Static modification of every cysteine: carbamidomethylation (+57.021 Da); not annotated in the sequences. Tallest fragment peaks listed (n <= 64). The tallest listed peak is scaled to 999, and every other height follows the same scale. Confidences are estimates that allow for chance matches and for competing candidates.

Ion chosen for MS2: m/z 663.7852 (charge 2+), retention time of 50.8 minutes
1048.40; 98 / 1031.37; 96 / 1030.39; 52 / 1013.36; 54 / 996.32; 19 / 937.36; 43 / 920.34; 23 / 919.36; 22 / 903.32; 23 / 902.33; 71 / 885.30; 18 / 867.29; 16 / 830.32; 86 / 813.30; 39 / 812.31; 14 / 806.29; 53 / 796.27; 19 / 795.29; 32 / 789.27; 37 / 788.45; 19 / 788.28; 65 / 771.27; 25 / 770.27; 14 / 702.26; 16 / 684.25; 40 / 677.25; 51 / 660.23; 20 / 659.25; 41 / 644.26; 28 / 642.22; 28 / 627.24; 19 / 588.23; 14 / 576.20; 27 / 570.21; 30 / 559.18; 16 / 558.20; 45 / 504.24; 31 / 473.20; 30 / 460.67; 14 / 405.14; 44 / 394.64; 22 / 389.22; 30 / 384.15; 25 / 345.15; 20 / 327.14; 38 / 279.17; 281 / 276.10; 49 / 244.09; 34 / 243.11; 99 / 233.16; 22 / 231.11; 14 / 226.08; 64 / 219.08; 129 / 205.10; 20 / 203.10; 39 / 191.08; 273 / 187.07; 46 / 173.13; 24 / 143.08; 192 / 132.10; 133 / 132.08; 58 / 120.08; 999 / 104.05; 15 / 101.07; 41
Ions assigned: 132.10 y1, 279.17 y2, 219.08 b2, 276.10 b3, 405.14 b4, 576.20 b6, 677.25 b7, 806.29 b8, 920.34 b9, 1048.40 b10, 389.22 y3-H2O, 504.24 y4-NH3, 558.20 b6-H2O, 559.18 b6-NH3, 659.25 b7-H2O, 660.23 b7-NH3, 788.28 b8-H2O, 789.27 b8-NH3, 902.33 b9-H2O, 903.32 b9-NH3, 1030.39 b10-H2O, 1031.37 b10-NH3, 191.08 a2, 187.07 int GE, 226.08 int EN-H2O, 243.11 int NQ, 244.09 int EN, 473.20 int TENQ, 101.07 imm. Q, 104.05 imm. M, 120.08 imm. F
Leading candidate: SMGEGNTENQFL
Probability correct: 99%
PTMs: none; Elemental formula: C54H83N15O22S; Monoisotopic mass: 1325.5558 Da; Share of listed intensity explained: 74%; Bonds covered: 9 of 11; Measured neutral mass: 1325.556 Da; Stretches of unproven order: S1-M2, G5-N6

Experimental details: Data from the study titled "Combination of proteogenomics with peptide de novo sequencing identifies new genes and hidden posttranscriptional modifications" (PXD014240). In terms of species, the sample is from Sordaria macrospora. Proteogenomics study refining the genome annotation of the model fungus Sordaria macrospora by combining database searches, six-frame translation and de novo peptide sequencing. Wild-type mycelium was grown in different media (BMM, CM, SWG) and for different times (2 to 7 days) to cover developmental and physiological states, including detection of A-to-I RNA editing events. Recorded for this sample: strain: R19027 (wild type); genotype: wild type; genome: PRJNA391581; material: mycelium; time: 7 days; medium: BMM liquid medium; method: trypsin digestion, pH 8. Proteins were digested with trypsin.